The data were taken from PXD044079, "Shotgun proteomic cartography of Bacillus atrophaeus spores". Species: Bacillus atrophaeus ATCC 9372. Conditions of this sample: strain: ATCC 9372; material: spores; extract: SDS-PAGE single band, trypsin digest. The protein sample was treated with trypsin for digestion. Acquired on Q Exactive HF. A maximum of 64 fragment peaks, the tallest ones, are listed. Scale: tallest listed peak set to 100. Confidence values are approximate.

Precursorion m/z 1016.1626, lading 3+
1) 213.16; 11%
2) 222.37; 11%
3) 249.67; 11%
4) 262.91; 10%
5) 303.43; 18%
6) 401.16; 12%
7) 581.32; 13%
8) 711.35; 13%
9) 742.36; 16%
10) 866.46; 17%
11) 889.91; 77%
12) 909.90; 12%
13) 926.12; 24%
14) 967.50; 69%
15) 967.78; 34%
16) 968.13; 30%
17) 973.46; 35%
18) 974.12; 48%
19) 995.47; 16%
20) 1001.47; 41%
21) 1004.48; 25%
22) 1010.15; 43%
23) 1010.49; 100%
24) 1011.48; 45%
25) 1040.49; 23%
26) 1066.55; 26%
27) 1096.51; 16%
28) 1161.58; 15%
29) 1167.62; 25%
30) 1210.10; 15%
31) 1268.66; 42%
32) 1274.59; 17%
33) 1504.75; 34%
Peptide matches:
  VGDEVEIIGLQEENSKTTVTGVEMFRK plus a calcium ion in place of two protons (+37.947 Da), site not determined: about even, 40%
Matched peaks:
b4+	401.16
y4+	581.32
b7+	742.36
y7+	866.46
b16++	889.91
y8+	967.50
parent-H2O+++	1010.15
parent-NH3+++	1010.49
y17++	1011.48
b19++	1040.49
y9+	1066.55
y19++	1096.51
y10+	1167.62
y11+	1268.66